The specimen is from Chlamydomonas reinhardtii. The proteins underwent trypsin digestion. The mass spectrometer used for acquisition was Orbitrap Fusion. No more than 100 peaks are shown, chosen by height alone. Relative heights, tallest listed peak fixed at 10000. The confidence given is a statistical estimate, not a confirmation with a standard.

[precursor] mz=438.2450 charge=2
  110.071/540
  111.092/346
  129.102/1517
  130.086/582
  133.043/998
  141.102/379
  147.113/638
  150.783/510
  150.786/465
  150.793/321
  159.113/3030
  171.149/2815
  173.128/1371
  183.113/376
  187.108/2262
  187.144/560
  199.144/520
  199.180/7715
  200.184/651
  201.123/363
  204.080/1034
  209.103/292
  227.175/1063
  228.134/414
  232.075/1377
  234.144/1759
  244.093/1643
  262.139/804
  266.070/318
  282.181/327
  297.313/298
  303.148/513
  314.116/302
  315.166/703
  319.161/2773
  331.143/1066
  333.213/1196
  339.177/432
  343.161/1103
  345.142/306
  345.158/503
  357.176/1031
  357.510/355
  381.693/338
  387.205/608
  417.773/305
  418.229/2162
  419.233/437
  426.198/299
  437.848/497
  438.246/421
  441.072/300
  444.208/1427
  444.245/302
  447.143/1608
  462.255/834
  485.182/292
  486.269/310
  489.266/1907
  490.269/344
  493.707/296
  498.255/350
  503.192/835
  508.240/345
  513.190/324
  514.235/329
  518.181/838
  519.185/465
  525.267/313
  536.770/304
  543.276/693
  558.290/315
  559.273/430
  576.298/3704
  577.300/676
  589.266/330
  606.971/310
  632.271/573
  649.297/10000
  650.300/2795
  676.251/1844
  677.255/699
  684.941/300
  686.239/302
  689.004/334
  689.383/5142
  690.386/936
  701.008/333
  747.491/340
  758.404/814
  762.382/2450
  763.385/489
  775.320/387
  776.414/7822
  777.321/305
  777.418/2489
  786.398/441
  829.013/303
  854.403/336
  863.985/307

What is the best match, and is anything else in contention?
- VSINEVSK (prob. 99%)

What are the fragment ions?
y1-H2O+ = 129.102, y1-NH3+ = 130.086, y1+ = 147.113, a2+ = 159.113, b2+ = 187.108, y2+ = 234.144, b3-H2O+ = 282.181, internal SIN = 315.166, y3+ = 333.213, internal NEV = 343.161, internal INE = 357.176, precursor++ = 438.246, internal SINE = 444.208, y4-H2O+ = 444.245, y4+ = 462.255, b5-H2O+ = 525.267, b5+ = 543.276, y5-H2O+ = 558.290, y5-NH3+ = 559.273, y5+ = 576.298, y5+ iso1 = 577.300, y6+ = 689.383, y6+ iso1 = 690.386, y7-H2O+ = 758.404, y7+ = 776.414, y7+ iso1 = 777.418